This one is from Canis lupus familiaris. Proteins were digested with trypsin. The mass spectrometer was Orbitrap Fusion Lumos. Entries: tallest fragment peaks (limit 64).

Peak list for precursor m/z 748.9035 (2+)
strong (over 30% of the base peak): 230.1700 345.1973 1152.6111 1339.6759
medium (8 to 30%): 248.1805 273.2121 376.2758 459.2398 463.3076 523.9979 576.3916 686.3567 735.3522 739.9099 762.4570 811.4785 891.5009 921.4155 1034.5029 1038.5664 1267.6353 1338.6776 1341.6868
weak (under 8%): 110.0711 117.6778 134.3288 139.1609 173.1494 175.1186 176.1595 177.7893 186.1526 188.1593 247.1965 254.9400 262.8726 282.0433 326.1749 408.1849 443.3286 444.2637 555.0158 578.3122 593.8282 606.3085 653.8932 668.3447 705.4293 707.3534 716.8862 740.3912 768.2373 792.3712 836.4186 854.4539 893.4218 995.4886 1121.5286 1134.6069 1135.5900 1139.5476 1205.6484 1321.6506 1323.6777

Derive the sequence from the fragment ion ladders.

The precursor ion at m/z 748.9035 carries charge 2+, so its neutral mass is 1495.792 Da.

From a start of water plus a proton (19.018), the y ions read from the C-terminal end:
y1 376.2758: +357.2580 = K(+229.16)
y2 463.3076: +87.0318 = S
y3 576.3916: +113.0840 = L/I
y4 705.4293: +129.0377 = E
y5 762.4570: +57.0277 = G
y6 891.5009: +129.0439 = E
y7 1038.5664: +147.0655 = F
y8 1152.6111: +114.0447 = N
Gap between the last y ion and the whole peptide (MH+): 344.19 = maybe D, after taking off the terminal +229.16

b series, read from the N-terminus, starting from a proton (1.007):
b1 345.1973: +344.1900 = maybe D, after taking off the terminal +229.16
b2 459.2398: +114.0425 = N
b3 606.3085: +147.0687 = F
b4 735.3522: +129.0437 = E
b5 792.3712: +57.0190 = G
b6 921.4155: +129.0443 = E
b7 1034.5029: +113.0874 = L/I
b8 1121.5286: +87.0257 = S
The gap from the last b ion to the whole peptide (MH+, less water) is 357.26, which corresponds to K(+229.16)

So far the sequence reads [gap 344.1900]NFEGELSK[TMT6plex], with masses in place of the unread parts. L = Leu or Ile.

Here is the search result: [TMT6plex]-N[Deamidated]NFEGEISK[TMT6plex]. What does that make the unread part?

Gap 344.1900 -> [TMT6plex]-N[Deamidated] (344.190)
Calculated mass 1495.792 Da; observed 1495.792 Da.

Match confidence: 99%
Marked peaks: 230.17 is tag ion | 345.20 is b1 | 376.28 is y1 | 459.24 is b2 | 463.31 is y2 | 576.39 is y3 | 578.31 is a3 | 606.31 is b3 | 705.43 is y4 | 707.35 is a4 | 735.35 is b4 | 740.39 is p-NH3²⁺ | 762.46 is y5 | 792.37 is b5 | 891.50 is y6 | 893.42 is a6 | 921.42 is b6 | 1034.50 is b7 | 1038.57 is y7 | 1121.53 is b8 | 1134.61 is y8-H2O | 1135.59 is y8-NH3 | 1152.61 is y8